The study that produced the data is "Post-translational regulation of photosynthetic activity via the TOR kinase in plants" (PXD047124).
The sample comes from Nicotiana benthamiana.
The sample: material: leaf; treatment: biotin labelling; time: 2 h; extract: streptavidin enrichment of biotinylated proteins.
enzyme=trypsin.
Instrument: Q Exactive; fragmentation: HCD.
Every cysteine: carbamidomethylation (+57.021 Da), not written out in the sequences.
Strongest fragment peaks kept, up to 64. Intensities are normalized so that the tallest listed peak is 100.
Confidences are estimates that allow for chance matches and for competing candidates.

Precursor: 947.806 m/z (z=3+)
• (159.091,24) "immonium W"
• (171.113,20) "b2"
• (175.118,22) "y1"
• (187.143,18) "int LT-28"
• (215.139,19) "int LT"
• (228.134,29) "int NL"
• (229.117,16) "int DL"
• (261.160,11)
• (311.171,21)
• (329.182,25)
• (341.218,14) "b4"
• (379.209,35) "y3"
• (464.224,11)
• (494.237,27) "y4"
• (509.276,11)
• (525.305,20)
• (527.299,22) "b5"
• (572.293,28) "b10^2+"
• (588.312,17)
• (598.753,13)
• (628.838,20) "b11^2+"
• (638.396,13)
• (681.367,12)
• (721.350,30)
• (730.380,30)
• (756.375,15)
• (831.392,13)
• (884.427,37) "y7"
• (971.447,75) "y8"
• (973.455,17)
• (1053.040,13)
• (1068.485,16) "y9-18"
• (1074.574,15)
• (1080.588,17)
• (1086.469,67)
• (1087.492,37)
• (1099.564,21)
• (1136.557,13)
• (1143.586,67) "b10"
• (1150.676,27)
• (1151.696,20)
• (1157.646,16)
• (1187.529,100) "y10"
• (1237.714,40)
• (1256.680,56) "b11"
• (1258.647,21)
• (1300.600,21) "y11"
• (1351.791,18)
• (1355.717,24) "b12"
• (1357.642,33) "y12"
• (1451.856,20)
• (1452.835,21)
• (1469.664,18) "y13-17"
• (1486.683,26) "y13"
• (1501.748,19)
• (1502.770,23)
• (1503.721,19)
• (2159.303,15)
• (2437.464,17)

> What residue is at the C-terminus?
It is arginine (R).

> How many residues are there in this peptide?
It has 25 residues.

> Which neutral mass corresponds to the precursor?
By the relation M = (m/z − 1.00728) × 3, M is 2840.396 Da.

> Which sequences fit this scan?
#1 AVLGWKPEFDLVEGLTDSYNLDFGR: 98%

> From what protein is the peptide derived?
Chloroplast stem-loop binding protein of 41 kDa b, chloroplastic (LOC104229826, A0A1U7X1U7, Nicotiana sylvestris), residues 331 to 355 (other genes whose proteins hold it: 1).

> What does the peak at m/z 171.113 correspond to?
m/z 171.113 is labelled b2, which refers to the first 2 residues (AV), charge 1+.